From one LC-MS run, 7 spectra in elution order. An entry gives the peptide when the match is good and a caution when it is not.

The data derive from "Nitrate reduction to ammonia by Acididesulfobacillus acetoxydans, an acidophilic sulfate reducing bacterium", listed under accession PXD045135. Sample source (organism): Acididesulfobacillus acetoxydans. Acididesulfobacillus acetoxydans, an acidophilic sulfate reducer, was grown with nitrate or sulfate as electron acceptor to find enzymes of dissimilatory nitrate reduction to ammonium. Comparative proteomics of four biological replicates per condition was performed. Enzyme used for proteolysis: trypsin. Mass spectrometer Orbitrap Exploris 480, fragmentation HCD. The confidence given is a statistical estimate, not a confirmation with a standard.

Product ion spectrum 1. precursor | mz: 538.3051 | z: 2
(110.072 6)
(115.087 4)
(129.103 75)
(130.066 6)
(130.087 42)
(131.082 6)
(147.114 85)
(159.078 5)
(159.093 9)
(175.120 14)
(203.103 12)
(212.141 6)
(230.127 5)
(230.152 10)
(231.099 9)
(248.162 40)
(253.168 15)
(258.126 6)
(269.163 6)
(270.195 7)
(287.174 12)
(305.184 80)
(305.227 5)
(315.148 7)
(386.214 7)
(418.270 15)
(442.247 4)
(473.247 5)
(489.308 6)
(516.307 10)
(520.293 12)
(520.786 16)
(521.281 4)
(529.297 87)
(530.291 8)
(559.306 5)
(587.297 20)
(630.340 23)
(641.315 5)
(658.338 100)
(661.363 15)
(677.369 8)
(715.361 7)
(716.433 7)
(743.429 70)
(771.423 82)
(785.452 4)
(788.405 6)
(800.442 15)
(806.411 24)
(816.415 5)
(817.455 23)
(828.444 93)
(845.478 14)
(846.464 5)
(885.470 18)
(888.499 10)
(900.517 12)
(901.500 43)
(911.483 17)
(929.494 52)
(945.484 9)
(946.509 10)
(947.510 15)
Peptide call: LREGMAIGTK
How sure: 0.99
Chemical formula: C45H82N14O14S | Mass error: +9.4 ppm | Matched intensity: 77% | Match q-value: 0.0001 | Source protein: Large ribosomal subunit protein uL5 (rplE, A0A8S0VVW0)
Fragment assignments:
129.103 → y1-H2O
130.087 → y1-NH3
131.082 → internal GT-CO
147.114 → y1
159.078 → internal GT
230.152 → y2-H2O
248.162 → y2
253.168 → b2-NH3
270.195 → b2
287.174 → y3-H2O
305.184 → y3
386.214 → b7++
418.270 → y4
473.247 → y9-NH3++
489.308 → y5
529.297 → precursor-H2O++
559.306 → a5
587.297 → b5
630.340 → a6
641.315 → b6-NH3
658.338 → b6
677.369 → y7
743.429 → a7
771.423 → b7
788.405 → y8-H2O
806.411 → y8
828.444 → b8
901.500 → a9
911.483 → b9-H2O
929.494 → b9
945.484 → y9-NH3

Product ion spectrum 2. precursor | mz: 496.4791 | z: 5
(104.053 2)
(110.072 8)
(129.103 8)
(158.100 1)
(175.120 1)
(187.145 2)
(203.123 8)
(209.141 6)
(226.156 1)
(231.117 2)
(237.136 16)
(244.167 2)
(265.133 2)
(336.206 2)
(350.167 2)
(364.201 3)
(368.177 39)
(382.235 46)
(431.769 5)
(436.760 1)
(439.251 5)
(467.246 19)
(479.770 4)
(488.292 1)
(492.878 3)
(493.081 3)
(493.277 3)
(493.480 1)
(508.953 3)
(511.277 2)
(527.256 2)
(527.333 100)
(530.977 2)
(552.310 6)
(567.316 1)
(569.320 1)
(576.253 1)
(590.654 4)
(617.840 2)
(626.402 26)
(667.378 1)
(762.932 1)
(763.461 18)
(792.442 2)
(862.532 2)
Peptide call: ESIAKAEPKPAEVRESIAKAEPK
How sure: 0.60
Fragment assignments:
129.103 → y1-H2O
226.156 → y2-H2O
244.167 → y2
492.878 → precursor-H2O^5
493.081 → precursor-NH3^5
493.277 → precursor-NH3^5 M+1
493.480 → precursor-NH3^5 M+2
508.953 → y14+++
762.932 → y14++
Probably co-isolated: MVHVPVVGR (2+), giving y1 175.120, b2 231.117, b3 368.177, b4 467.246, y5 527.333, y6 626.402, y7 763.461, y8 862.532

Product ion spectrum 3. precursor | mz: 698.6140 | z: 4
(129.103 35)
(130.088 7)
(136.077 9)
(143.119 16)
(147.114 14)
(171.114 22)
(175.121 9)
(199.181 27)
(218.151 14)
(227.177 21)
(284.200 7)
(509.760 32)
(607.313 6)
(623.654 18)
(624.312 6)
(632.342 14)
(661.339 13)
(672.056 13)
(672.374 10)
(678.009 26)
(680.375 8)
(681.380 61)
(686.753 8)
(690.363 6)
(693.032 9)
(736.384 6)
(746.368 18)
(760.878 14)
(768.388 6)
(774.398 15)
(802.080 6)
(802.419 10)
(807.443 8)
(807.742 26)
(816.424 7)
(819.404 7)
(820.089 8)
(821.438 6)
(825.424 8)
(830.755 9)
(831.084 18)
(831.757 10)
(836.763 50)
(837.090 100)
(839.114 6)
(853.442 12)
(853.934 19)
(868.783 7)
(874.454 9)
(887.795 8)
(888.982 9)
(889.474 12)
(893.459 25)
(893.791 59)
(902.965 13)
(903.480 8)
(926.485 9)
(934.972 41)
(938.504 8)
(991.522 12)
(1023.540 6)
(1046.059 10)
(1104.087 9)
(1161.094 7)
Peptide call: LGLSTNDSQVKQQEAGLKQNFGTEAK
How sure: 0.90
Chemical formula: C118H195N35O43 | Mass error: +4.3 ppm | Matched intensity: 42% | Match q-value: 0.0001
Fragment assignments:
129.103 → y1-H2O
130.088 → y1-NH3
143.119 → a2
147.114 → y1
171.114 → b2
218.151 → y2
284.200 → b3
632.342 → y12++
807.742 → y22+++
816.424 → y15-NH3++
836.763 → y23+++
837.090 → y23+++ M+1
874.454 → y24+++
888.982 → y16++
893.459 → y25+++
893.791 → y25+++ M+1
938.504 → y17++
1046.059 → y19++

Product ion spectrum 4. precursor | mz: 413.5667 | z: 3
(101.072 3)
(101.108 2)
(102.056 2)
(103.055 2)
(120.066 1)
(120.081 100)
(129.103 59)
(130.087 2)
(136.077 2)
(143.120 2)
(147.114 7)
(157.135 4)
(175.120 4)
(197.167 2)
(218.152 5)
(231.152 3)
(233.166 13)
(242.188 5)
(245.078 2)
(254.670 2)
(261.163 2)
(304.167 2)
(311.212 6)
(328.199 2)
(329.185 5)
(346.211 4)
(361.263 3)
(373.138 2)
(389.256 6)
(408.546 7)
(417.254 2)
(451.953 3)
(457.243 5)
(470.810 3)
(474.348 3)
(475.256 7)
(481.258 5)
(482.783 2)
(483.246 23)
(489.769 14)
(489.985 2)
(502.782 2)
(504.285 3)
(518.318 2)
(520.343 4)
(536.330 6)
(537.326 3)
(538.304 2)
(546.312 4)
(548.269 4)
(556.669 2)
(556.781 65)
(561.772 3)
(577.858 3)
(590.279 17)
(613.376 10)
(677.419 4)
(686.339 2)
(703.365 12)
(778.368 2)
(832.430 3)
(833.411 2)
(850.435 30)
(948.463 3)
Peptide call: FLKFLDEQAK
How sure: 0.99
Chemical formula: C59H91N13O16 | Mass error: +6.1 ppm | Matched intensity: 65% | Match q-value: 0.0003 | Source protein: Chaperone protein HtpG (htpG, A0A8S0XBU3)
Fragment assignments:
101.072 → imm(Q)
101.108 → imm(K)
102.056 → imm(E)
120.081 → imm(F)
129.103 → y1-H2O
130.087 → y1-NH3
147.114 → y1
218.152 → y2
233.166 → a2
242.188 → internal LK
245.078 → internal DE
261.163 → b2
328.199 → y3-H2O
329.185 → y3-NH3
346.211 → y3
361.263 → a3
373.138 → internal DEQ
389.256 → b3
457.243 → y4-H2O
475.256 → y4
481.258 → y8-NH3++
489.769 → y8++
504.285 → internal KFLD
518.318 → b4-H2O
536.330 → b4
546.312 → y9++
590.279 → y5
686.339 → y6-NH3
703.365 → y6
832.430 → y7-H2O
833.411 → y7-NH3
850.435 → y7

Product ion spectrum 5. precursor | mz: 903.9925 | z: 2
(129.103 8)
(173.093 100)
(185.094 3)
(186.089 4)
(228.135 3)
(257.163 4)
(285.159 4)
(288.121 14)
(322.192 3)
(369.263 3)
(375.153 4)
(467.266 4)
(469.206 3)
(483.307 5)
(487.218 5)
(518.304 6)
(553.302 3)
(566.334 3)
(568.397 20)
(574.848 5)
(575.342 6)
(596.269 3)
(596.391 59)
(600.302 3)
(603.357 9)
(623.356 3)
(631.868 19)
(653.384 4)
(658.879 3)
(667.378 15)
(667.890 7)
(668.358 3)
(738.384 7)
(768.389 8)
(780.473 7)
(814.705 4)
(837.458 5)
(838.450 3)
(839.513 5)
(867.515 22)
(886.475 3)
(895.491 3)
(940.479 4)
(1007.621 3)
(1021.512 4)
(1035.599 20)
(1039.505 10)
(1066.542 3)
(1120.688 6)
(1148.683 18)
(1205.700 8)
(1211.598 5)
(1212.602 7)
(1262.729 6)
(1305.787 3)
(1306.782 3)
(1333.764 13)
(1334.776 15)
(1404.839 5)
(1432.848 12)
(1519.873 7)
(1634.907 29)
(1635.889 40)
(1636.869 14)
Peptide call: RLVNIPSSPALGGAVSDPG
How sure: 0.99
Chemical formula: C78H131N23O26 | Mass error: +3.8 ppm | Matched intensity: 70% | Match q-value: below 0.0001 | Source protein: DegT/DnrJ/EryC1/StrS aminotransferase family (DEACI_2050, A0A8S0W5I8)
Fragment assignments:
173.093 → y2
185.094 → internal PS
186.089 → internal GGA
228.135 → internal NI
285.159 → internal GGAV
288.121 → y3
369.263 → b3
375.153 → y4
467.266 → internal PALGGA
483.307 → b4
518.304 → b10++
553.302 → internal PSSPAL
566.334 → b11-NH3++
568.397 → a5
574.848 → b11++
596.391 → b5
603.357 → b12++
623.356 → b13-NH3++
631.868 → b13++
658.879 → b14-NH3++
780.473 → b7
839.513 → a8
867.515 → b8
940.479 → y11
1035.599 → b10
1120.688 → a11
1148.683 → b11
1205.700 → b12
1211.598 → y14
1212.602 → y14 M+1
1262.729 → b13
1333.764 → b14
1334.776 → b14 M+1
1519.873 → b16
1634.907 → b17

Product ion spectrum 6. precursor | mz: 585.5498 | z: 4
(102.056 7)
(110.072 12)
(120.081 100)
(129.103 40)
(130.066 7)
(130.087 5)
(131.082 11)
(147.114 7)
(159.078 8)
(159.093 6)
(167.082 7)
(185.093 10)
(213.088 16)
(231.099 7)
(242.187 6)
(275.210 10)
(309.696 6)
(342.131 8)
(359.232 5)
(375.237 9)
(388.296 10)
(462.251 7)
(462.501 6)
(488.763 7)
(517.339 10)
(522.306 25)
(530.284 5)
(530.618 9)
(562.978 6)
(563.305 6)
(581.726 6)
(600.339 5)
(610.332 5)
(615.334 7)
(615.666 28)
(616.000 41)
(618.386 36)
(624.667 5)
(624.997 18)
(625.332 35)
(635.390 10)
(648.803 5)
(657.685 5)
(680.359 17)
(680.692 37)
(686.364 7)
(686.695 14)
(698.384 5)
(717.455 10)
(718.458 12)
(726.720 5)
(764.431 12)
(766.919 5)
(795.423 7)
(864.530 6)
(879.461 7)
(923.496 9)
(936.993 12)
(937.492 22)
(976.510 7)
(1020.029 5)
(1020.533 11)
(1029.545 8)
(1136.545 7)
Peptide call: SAVANAEHNLELNPDELFVTR
How sure: 0.90
Chemical formula: C101H159N29O35 | Mass error: +6.3 ppm | Matched intensity: 28% | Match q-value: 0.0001 | Source protein: Large ribosomal subunit protein uL22 (rplV, A0A8S0XAN2)
Fragment assignments:
102.056 → imm(E)
110.072 → imm(H)
120.081 → imm(F)
131.082 → a2
159.078 → b2
342.131 → internal PDE
375.237 → y3
488.763 → y8++
522.306 → y4
635.390 → y5
764.431 → y6
879.461 → y7
976.510 → y8
1136.545 → b11

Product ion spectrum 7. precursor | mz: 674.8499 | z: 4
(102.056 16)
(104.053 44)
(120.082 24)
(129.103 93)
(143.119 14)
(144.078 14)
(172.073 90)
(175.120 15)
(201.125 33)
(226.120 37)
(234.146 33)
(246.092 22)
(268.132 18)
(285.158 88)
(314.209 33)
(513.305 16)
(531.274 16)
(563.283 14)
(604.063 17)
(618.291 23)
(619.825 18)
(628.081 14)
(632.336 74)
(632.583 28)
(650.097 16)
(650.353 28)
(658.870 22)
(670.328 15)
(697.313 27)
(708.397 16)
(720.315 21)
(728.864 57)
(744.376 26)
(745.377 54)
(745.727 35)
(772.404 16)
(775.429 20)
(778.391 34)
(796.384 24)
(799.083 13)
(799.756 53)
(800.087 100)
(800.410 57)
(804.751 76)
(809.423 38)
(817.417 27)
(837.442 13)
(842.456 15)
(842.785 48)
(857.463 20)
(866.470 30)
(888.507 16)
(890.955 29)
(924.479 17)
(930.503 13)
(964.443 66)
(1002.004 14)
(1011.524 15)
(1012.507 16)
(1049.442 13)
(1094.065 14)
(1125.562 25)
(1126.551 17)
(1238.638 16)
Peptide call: NGLPQGKFDALVSMLNSKVGNYESK
How sure: 0.99
Chemical formula: C118H190N32O38S | Mass error: +2.4 ppm | Matched intensity: 40% | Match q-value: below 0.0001 | Source protein: Prokaryotic membrane lipoprotein lipid attachment site profile (DEACI_0900, A0A8S0X0P2)
Fragment assignments:
102.056 → imm(E)
104.053 → imm(M)
120.082 → imm(F)
129.103 → y1-H2O
144.078 → a2
172.073 → b2
234.146 → y2
268.132 → b3-NH3
285.158 → b3
563.283 → y10++
619.825 → y11++
697.313 → y6
728.864 → y13++
772.404 → y21+++
778.391 → y14++
796.384 → y7
804.751 → y22+++
842.456 → b8
924.479 → y8
1011.524 → y9
1094.065 → y20++
1125.562 → y10
1238.638 → y11